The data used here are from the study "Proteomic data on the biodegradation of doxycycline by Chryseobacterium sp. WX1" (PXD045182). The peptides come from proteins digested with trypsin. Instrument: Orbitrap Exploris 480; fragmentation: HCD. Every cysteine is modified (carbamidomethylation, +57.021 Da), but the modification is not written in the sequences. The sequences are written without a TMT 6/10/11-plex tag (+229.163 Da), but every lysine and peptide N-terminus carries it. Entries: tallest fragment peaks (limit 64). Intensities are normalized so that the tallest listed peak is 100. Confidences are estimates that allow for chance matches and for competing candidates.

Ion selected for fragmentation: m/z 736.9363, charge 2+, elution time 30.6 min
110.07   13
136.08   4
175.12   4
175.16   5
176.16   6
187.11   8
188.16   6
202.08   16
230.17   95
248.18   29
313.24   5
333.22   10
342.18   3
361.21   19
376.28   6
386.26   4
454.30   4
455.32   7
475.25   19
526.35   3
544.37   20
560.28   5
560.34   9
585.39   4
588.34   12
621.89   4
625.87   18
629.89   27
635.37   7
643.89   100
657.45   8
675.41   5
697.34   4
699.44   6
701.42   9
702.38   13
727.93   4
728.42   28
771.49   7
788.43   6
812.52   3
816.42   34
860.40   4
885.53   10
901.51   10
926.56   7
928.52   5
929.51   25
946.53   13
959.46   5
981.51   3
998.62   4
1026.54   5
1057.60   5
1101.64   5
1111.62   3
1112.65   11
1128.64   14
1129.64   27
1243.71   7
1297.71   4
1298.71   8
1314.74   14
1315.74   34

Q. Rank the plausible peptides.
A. MNLNNIKPA [secure, 99%]

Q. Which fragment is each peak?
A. {"y2+": 187.11, "y3+": 544.37, "y4+": 657.45, "y5+": 771.49, "y6+": 885.53, "y7+": 998.62, "b1+": 361.21, "b2+": 475.25, "b3+": 588.34, "b4+": 702.38, "b5+": 816.42, "b6+": 929.51, "b7++": 643.89, "y3-H2O+": 526.35, "b7-NH3++": 635.37, "a1+": 333.22, "a3+": 560.34, "a5+": 788.43, "a6+": 901.51, "parent-H2O++": 727.93, "parent-NH3++": 728.42, "int(NLN)": 342.18, "int(KP)": 455.32, "int(NIK)": 585.39, "int(NNIK)": 699.44, "tag ion": 230.17}

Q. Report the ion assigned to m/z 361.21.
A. You are looking at b1+ at m/z 361.21, which corresponds to the first residue (M), charge 1+.